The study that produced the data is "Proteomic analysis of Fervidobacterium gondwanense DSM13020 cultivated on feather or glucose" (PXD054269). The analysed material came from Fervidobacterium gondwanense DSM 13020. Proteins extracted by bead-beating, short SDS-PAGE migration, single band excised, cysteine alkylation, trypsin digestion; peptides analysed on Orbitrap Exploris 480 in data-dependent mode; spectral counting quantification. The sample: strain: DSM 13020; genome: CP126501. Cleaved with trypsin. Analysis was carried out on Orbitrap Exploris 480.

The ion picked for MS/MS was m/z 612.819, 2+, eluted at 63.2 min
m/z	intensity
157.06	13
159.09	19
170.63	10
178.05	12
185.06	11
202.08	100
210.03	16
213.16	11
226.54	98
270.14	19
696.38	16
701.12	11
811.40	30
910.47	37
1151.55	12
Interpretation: SNIVDYC(+57.02)ILK [90%]
Mods: carbamidomethylation on C7 | Calculated mass: 1223.6220 Da | Intensity explained: 47% | Bond coverage: 4 of 9 | Protein match: Imidazolonepropionase (SAMN02745226_00719, A0A1M7SBW6) | Organism: Fervidobacterium gondwanense | Measured neutral mass: 1223.623 Da | Residues whose order the peaks leave open: S1-N2, Y6-K10
Fragment ions:
157.06	13	?
159.09	19	?
170.63	10	?
178.05	12	?
185.06	11	b2-NH3
202.08	100	b2
210.03	16	?
213.16	11	?
226.54	98	?
270.14	19	?
696.38	16	y5
701.12	11	?
811.40	30	y6
910.47	37	y7
1151.55	12	?